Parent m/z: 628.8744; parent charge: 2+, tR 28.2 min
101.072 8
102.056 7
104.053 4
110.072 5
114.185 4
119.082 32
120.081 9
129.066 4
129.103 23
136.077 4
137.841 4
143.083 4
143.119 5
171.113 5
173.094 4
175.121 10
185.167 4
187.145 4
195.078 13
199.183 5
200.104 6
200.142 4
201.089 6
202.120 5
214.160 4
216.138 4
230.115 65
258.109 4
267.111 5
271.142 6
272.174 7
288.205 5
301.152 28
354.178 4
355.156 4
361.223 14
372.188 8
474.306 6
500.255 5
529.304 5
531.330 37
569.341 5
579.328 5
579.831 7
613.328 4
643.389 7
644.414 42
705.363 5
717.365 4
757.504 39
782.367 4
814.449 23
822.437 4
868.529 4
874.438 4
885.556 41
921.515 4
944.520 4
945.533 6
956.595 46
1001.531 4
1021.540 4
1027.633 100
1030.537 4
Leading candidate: TQAAQLLGISVR (secure)
Theoretical neutral mass: 1255.7248 Da | Error: +7.5 ppm | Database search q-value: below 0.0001 | Residues the ladder does not order: T1-Q2, S10-V11
Fragment matches:
ion	m/z
Imm-Q	101.072
AA internal	143.083
LG-28 internal	143.119
LG internal	171.113
y_1	175.121
QA internal	200.104
a_2	202.120
b_2	230.115
QAA internal	271.142
b_3	301.152
b_4-18	354.178
y_3	361.223
b_4	372.188
y_4	474.306
b_5	500.255
y_5	531.330
y_11-18(2+)	569.341
b_6	613.328
y_6	644.414
y_7	757.504
y_8-17	868.529
y_8	885.556
y_9	956.595
y_10	1027.633

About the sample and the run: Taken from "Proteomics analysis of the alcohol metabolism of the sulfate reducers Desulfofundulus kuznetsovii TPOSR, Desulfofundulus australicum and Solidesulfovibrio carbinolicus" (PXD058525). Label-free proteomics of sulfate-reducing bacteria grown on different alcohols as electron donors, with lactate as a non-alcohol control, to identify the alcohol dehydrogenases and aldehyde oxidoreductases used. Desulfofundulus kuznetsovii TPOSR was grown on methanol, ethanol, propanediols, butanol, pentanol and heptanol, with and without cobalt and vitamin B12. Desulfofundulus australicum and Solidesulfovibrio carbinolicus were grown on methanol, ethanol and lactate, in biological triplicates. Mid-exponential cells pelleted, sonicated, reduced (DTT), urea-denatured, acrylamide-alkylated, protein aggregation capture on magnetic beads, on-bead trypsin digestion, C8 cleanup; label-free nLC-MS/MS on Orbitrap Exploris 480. Sample conditions: material: cells; genotype: wild type; treatment: electron donor: ethanol; dose: 20 mM; medium: sulfate basal medium with cobalt and vitamin B12; time: mid-exponential phase. The proteins were cleaved with trypsin. Instrument and fragmentation method: Orbitrap Exploris 480, HCD.